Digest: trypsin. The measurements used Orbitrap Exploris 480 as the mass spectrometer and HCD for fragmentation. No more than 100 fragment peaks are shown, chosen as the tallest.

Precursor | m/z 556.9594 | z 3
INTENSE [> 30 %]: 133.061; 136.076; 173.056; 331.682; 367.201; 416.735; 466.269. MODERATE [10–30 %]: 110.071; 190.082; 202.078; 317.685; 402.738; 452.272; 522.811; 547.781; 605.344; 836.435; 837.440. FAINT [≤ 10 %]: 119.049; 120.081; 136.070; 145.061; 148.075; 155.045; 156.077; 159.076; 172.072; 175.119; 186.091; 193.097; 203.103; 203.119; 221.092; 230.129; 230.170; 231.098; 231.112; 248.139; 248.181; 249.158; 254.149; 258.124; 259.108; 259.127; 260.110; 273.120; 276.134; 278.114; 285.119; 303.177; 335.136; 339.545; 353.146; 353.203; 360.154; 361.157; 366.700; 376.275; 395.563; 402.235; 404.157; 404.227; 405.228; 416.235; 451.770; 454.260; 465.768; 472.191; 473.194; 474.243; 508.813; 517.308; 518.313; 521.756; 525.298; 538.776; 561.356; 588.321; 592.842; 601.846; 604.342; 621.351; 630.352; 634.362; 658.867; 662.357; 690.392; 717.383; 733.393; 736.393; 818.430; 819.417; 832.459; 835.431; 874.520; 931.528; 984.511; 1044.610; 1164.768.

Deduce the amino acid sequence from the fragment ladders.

From precursor m/z 556.9594 and charge 3+, the neutral mass comes to 1667.856 Da.

From the C-terminus, the y series, with water plus one proton (19.018) as its origin:
y1 133.061: +114.043 = N
y2 190.082: +57.021 = G
y3 353.146: +163.064 = Y
Interval from the last y ion to the full peptide (MH+): 1315.72 = an unassigned stretch

The b-ion series, read from the N-terminus, with a start of 1.007 (one proton):
b2 454.260: +453.253 = maybe H + S, after taking off the terminal +229.16; order not shown
b3 525.298: +71.038 = A
b4 662.357: +137.059 = H
b5 733.393: +71.036 = A
b6 832.459: +99.066 = V
b7 931.528: +99.069 = V
b8 1044.610: +113.082 = L/I

Given the precursor mass, the b ion at 1044.610 and the y ion at 353.146 break bonds that are 272.11 apart: an unassigned stretch

So far the sequence reads [gap 453.253]AHAVVL[gap 272.11]YGN, with masses in place of the unread parts. Any L could be I.

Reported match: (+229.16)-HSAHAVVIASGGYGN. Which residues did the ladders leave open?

The gap of 453.253 is (+229.16)-HS, calculated 453.254.
The gap of 272.11 is ASGG, calculated 272.112.
The whole peptide comes to 1667.858 Da, against 1667.856 measured.

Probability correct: 99%
Marked peaks:
imm(H): 110.07
y1: 133.06
imm(Y): 136.08
internal SG: 145.06
internal SA: 159.08
y2-H2O: 172.07
y2-NH3: 173.06
y2: 190.08
internal GY-CO: 193.10
internal GY: 221.09
whole tag: 230.17
b3-H2O++: 254.15
internal ASGG: 273.12
internal GGY: 278.11
b4++: 331.68
y3-H2O: 335.14
y3: 353.15
b5++: 367.20
b6++: 416.74
b2: 454.26
b7++: 466.27
b8++: 522.81
b3: 525.30
b10-H2O++: 592.84
b10++: 601.85
b11-H2O++: 621.35
b11++: 630.35
a4: 634.36
b12++: 658.87
b4: 662.36
b5: 733.39
b6: 832.46
b7: 931.53
b8: 1044.61